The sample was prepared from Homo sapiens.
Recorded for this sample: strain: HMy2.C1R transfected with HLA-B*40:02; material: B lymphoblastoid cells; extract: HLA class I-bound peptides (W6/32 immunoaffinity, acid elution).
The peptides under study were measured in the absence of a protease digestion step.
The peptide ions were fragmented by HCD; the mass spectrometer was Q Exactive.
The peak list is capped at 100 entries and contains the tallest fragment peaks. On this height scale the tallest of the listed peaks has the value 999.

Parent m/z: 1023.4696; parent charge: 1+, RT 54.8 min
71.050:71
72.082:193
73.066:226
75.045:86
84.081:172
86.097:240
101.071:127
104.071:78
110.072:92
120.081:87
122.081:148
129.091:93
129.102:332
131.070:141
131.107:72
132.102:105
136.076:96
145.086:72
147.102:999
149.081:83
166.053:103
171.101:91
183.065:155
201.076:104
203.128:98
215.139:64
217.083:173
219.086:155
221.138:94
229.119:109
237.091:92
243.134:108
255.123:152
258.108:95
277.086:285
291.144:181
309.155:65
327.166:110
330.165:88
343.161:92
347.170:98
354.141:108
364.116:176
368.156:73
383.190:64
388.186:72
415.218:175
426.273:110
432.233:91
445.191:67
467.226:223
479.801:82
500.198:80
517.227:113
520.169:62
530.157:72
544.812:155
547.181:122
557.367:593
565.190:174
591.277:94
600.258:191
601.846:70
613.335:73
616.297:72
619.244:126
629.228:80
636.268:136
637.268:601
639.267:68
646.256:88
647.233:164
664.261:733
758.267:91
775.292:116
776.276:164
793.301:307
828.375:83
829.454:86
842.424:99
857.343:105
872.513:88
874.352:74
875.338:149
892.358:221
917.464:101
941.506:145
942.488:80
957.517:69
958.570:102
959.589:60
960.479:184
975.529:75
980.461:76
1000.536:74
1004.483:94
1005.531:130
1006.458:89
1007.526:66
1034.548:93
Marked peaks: y1 +L 132.102, b2 +M(ox)E 277.086, b3 +S 364.116, b5 +SN 565.190, b6 +V 664.261, b7 +E 793.301, b8 +V 892.358, b5-H2O 547.181, b6-CH4SO 600.258, b6-H2O 646.256, b6-NH3 647.233, b7-H2O 775.292, b7-NH3 776.276, b8-CH4SO 828.375, b8-H2O 874.352, b8-NH3 875.338, a6 636.268, internal-NVE 343.161, immonium V 72.082, immonium L/I 86.097
Potential peptides:
- M(ox)ESSNVEVL | 99%
Molecular formula: C41H70N10O18S; Theoretical neutral mass: 1022.4590 Da; Stretches of unproven order: M1-E2, S4-N5